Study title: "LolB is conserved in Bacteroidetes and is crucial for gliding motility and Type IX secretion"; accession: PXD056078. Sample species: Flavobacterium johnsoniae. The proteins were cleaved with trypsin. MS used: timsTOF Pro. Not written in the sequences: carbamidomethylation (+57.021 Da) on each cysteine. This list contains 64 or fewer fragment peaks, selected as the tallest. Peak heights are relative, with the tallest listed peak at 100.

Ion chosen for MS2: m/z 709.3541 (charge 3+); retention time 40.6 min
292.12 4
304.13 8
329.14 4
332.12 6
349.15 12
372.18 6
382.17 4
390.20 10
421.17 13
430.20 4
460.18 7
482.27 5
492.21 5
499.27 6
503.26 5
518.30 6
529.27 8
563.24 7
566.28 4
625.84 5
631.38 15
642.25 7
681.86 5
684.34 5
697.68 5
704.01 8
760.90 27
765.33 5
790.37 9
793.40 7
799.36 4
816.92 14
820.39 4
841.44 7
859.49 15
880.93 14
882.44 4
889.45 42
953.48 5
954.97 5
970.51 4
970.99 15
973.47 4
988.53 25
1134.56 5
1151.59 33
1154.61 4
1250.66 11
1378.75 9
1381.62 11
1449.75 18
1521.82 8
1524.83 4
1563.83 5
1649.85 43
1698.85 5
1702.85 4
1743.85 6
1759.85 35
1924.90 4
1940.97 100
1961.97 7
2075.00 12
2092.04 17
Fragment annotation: 390.20 [y3+ +ENK]; 518.30 [y4+ +K]; 631.38 [y5+ +L]; 859.49 [y7+ +DI]; 988.53 [y8+ +E]; 1151.59 [y9+ +Y]; 1250.66 [y10+ +V]; 625.84 [y10++]; 1449.75 [y12+ +AQ]; 760.90 [y13++ +A]; 1649.85 [y14+ +E]; 889.45 [y15++ +Q]; 1940.97 [y16+ +Y]; 970.99 [y16++]; 349.15 [b3+ +GQY]; 372.18 [y3-H2O+]; 970.51 [y8-H2O+]; 1134.56 [y9-NH3+]; 816.92 [y14-NH3++]; 1759.85 [y15-H2O+]; 880.93 [y15-NH3++]; 332.12 [b3-NH3+]; 460.18 [b4-NH3+]; 421.17 [internal YQE]; 492.21 [internal YQEA]
Plausible peptides:
1. GQYQEAAQVYEDILKENK (99%)
Monoisotopic mass: 2125.0328 Da
Error: +3.6 ppm
Matched intensity: 67%
Cleavages seen: 12 of 17
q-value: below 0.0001
Protein match: BatE-like protein (Fjoh_0723, A5FM15)
Location: 31-48
Precursor neutral mass: 2125.040 Da
Stretches of unproven order: G1-Q2, A7-Q8, D12-I13, E16-K18